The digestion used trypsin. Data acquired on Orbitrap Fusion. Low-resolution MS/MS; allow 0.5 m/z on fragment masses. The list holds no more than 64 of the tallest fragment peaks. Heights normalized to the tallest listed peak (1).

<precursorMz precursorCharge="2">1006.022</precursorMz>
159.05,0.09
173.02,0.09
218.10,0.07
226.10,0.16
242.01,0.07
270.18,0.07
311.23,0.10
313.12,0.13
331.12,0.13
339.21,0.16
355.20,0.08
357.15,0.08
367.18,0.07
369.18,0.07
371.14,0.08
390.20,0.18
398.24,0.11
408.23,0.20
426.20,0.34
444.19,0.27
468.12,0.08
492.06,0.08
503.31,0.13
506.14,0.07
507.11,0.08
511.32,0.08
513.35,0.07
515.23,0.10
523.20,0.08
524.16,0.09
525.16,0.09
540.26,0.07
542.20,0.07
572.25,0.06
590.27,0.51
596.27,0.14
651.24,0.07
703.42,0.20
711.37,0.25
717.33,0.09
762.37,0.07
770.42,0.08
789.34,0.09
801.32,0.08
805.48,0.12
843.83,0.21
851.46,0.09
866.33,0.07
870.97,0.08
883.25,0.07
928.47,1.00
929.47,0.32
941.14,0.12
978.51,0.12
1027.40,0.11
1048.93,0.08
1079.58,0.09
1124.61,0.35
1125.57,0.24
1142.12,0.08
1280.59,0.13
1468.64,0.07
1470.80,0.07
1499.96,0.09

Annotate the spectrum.
| m/z | ion |
|---|---|
| 928.47 | y9 |
| 590.27 | y6 |
| 1124.61 | y11 |
| 426.20 | b5-H2O |
| 929.47 | y9 iso1 |
| 444.19 | b5 |
| 1125.57 | y11 iso1 |
| 703.42 | y7 |
| 390.20 | y4 |
| 503.31 | y5 |
| 331.12 | b4 |
| 313.12 | b4-H2O |
| 1280.59 | a13 |
| 515.23 | a6 |
| 525.16 | b6-H2O |
| 173.02 | b2 |
| 218.10 | y2 |
| 1468.64 | y14 |
| 572.25 | y6-H2O |

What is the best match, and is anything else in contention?
ATGTIVDNDPVPQISIGDAK - 0.99

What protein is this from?
Na-Ca exchanger/integrin-beta4 (Tery_1772, Q114P2), residues 646 to 665; it is shared, with other genes numbering 4.